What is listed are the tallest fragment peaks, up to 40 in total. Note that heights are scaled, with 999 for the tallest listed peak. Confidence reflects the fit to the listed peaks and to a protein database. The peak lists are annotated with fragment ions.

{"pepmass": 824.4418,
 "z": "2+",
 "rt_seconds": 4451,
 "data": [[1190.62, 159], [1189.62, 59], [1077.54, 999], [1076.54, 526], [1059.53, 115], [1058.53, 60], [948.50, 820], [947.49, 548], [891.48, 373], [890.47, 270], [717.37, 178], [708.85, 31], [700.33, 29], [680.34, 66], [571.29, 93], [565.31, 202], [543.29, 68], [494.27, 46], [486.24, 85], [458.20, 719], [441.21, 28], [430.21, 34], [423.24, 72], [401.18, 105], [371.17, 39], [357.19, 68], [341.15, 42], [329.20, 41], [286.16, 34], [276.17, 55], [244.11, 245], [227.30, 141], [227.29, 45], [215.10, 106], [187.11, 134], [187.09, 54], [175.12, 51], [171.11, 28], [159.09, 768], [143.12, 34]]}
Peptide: unidentified
Neutral mass: 1646.869 Da

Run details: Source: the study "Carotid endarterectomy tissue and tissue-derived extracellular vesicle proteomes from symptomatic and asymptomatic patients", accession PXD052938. Taxonomy: Homo sapiens. The digesting enzyme was trypsin. The instrument in this experiment was Orbitrap Exploris 480; ions were fragmented by HCD.